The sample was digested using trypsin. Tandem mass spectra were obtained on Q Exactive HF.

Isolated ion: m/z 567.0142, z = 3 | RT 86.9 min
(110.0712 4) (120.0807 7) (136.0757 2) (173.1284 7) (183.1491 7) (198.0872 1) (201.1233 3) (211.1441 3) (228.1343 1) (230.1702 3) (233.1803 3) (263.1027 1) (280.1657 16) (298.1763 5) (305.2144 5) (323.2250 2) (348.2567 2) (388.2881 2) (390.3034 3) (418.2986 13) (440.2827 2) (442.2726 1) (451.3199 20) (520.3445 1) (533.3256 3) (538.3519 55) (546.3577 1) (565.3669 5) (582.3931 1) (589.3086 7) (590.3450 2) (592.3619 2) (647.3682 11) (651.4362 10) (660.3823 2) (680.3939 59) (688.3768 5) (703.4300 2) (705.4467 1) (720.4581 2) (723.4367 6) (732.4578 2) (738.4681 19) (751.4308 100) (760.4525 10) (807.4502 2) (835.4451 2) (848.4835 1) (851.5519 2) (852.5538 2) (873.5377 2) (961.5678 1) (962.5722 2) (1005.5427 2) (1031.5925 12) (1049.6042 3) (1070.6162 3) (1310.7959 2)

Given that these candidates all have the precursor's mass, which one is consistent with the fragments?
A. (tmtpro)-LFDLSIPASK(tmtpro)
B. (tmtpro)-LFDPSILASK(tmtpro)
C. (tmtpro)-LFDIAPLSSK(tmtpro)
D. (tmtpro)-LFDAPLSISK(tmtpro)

Selected: D, (tmtpro)-LFDAPLSISK(tmtpro). Compare the matched b and y ions: 5 for A, 5 for B, 7 for C and 11 for D.

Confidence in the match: 0.99
Marked peaks:
* 120.0807 = Imm-F
* 173.1284 = int LS-CO
* 183.1491 = int PL-CO
* 201.1233 = int LS
* 211.1441 = int PL
* 263.1027 = int FD
* 280.1657 = int PLS-H2O
* 298.1763 = int PLS
* 305.2144 = cleaved tag
* 390.3034 = a1+
* 418.2986 = b1+
* 451.3199 = y1+
* 520.3445 = y2-H2O+
* 538.3519 = y2+
* 565.3669 = b2+
* 651.4362 = y3+
* 680.3939 = b3+
* 720.4581 = y4-H2O+
* 723.4367 = a4+
* 738.4681 = y4+
* 751.4308 = b4+
* 848.4835 = b5+
* 851.5519 = y5+
* 961.5678 = b6+